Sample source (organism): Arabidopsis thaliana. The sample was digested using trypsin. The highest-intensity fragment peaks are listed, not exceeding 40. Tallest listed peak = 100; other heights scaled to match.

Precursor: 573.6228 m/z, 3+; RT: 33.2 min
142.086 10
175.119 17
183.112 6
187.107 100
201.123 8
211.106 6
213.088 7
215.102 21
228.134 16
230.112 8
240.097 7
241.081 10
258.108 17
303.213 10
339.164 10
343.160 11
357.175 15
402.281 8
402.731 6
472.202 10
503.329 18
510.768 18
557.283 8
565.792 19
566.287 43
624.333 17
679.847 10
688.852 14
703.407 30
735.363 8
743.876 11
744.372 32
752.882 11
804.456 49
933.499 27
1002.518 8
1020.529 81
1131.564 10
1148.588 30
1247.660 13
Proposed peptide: DVQEVQSETEATVKR, almost certain
Formula: C70H119N21O29
Calculated monoisotopic mass: 1717.8483 Da
Error: -1.0 ppm
Explained intensity: 94%
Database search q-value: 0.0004
Organism: Arabidopsis thaliana
Stretches of unproven order: D1-V2, E10-A11
What each peak is: [(175.119, "y1"), (183.112, "internal-TV-H2O"), (187.107, "a2"), (201.123, "internal-TV"), (215.102, "b2"), (228.134, "internal-VQ"), (230.112, "internal-QE-CO"), (240.097, "internal-QE-H2O"), (258.108, "internal-QE"), (303.213, "y2"), (339.164, "internal-VQE-H2O"), (343.160, "b3"), (357.175, "internal-VQE"), (402.281, "y3"), (402.731, "y7^2"), (472.202, "b4"), (503.329, "y4"), (510.768, "y9^2"), (565.792, "y10-H2O^2"), (566.287, "y10-NH3^2"), (624.333, "y11^2"), (679.847, "y12-H2O^2"), (688.852, "y12^2"), (703.407, "y6"), (743.876, "y13-H2O^2"), (744.372, "y13-NH3^2"), (752.882, "y13^2"), (804.456, "y7"), (933.499, "y8"), (1002.518, "y9-H2O"), (1020.529, "y9"), (1131.564, "y10-NH3"), (1148.588, "y10"), (1247.660, "y11")]